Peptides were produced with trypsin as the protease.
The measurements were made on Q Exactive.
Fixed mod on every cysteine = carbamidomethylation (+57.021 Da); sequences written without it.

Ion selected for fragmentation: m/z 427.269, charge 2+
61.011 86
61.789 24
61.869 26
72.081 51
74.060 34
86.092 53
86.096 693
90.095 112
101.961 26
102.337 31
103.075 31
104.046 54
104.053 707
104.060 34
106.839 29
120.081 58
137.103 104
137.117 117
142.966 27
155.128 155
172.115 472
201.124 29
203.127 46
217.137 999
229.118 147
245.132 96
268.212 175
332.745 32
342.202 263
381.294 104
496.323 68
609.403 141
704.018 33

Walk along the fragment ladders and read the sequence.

Precursor at m/z 427.269 and 2+, hence neutral mass 852.523 Da.

y series, C-terminal end first, starting from the mass of water plus a proton (19.018):
y1 155.128: +136.110 = K(+8.01)
y2 268.212: +113.084 = L/I
y3 381.294: +113.082 = L/I
y4 496.323: +115.029 = D
y5 609.403: +113.080 = L/I
Difference between MH+ and the last y ion: 244.13 = maybe F + P, or L/I + M; order not shown

Partial sequence: <gap 244.13>LDLLK(+8.01). L stands for leucine or isoleucine, which have the same mass.

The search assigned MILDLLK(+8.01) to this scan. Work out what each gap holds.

MI accounts for the 244.13 gap (calc. 244.125).
Its calculated mass is 852.523 Da, and the precursor gives 852.523.

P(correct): 99%
Labelled peaks: immonium L/I at 86.096, immonium M at 104.053, y1-H2O at 137.117, y1 at 155.128, LD-CO internal at 201.124, a2 at 217.137, LD internal at 229.118, b2 at 245.132, y2 at 268.212, ILD internal at 342.202, y3 at 381.294, y4 at 496.323, y5 at 609.403